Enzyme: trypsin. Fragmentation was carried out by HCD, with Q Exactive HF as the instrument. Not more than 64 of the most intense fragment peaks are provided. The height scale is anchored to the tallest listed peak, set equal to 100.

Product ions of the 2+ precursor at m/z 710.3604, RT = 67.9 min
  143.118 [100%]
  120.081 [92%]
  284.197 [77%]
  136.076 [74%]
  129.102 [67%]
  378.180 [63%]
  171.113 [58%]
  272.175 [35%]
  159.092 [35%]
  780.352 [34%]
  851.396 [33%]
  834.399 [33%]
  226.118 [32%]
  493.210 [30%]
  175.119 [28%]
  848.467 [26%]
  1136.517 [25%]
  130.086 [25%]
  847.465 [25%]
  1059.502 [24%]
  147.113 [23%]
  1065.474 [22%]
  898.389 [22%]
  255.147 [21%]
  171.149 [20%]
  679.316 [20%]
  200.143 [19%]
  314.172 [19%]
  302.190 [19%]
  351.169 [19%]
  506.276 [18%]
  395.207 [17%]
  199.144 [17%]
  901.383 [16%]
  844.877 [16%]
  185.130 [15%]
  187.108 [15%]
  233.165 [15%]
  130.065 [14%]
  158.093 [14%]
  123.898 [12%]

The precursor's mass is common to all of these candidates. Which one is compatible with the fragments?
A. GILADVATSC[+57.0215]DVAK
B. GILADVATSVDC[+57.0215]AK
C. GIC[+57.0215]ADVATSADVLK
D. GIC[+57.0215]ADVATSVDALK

B, that is, GILADVATSVDC[+57.0215]AK.

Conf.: 0.99
Identified fragments: 147.113 y(1), 378.180 y(3), 493.210 y(4), 679.316 y(6), 780.352 y(7), 851.396 y(8), 1065.474 y(10), 1136.517 y(11), 171.113 b(2), 284.197 b(3), 129.102 y(1)-H2O, 130.086 y(1)-NH3, 143.118 a(2)